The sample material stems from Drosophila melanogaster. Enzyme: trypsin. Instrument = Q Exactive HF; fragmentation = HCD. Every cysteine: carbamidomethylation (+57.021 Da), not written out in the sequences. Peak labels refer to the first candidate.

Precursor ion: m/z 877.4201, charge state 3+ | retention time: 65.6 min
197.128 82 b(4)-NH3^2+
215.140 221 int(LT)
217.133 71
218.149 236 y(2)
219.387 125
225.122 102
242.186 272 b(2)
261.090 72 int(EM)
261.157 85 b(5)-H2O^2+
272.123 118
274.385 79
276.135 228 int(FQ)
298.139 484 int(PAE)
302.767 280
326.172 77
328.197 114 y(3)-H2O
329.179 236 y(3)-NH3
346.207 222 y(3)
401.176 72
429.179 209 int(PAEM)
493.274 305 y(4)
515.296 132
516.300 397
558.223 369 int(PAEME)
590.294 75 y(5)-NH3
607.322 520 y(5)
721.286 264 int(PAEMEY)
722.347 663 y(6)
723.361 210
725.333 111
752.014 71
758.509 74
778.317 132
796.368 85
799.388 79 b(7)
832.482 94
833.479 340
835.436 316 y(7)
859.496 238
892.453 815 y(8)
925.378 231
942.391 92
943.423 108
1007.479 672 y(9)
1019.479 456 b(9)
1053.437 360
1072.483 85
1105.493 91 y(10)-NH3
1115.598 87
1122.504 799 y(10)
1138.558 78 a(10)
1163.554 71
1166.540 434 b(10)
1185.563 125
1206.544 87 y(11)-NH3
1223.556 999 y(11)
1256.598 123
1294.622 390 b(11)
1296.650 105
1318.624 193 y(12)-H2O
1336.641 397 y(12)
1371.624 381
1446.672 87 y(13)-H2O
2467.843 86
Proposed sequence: LKPAEMEYGFQLTDDGLDNFQAK
Estimated probability: 99%
Modifications: none | Chemical formula: C117H176N28O39S | Monoisotopic mass: 2629.2370 Da | Precursor mass error: +0.6 ppm | Matched intensity: 69% | Backbone bonds with an ion: 15 of 22 | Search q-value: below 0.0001 | Species: Drosophila melanogaster | Neutral mass: 2629.238 Da | Stretches of unproven order: L1-K2, P3-E7, Y8-G9, A22-K23
Another precursor seems to contribute: GDVIDALEFAHDYYK, charge 2, m/z 878.42; its peaks: b(3) = 272.123 | y(7) = 943.423 | y(9) = 1185.563 | y(10) = 1256.598 | y(11) = 1371.624